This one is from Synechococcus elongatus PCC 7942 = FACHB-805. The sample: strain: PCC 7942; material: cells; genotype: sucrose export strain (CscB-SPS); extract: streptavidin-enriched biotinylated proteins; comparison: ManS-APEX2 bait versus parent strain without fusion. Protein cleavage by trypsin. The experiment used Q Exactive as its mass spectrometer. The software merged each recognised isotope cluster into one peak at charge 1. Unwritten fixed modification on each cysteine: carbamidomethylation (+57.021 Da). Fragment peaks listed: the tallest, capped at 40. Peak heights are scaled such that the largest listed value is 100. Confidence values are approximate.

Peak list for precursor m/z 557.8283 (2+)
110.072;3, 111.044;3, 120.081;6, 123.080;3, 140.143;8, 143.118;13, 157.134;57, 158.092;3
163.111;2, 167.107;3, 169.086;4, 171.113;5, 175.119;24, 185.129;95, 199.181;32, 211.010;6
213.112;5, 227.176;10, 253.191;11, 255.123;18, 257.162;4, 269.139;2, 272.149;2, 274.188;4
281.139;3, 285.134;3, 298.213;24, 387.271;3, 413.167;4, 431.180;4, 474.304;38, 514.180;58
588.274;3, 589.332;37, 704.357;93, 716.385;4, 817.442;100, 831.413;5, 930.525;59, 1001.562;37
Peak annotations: 157.13 (a2), 158.09 (y1-NH3), 175.12 (y1), 185.13 (b2), 199.18 (II-CO internal), 227.18 (II internal), 257.16 (y2-NH3), 274.19 (y2), 298.21 (b3), 387.27 (y3), 431.18 (IDDS internal), 474.30 (y4), 589.33 (y5), 704.36 (y6), 817.44 (y7), 930.53 (y8), 1001.56 (y9)
Rank 1: IAIIDDSIVR (0.99)
Formula: C49H87N13O16
Calculated monoisotopic mass: 1113.6394 Da
Bonds covered: 9 of 9
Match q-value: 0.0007
Observed mass: 1113.642 Da
Order not shown by the fragments: none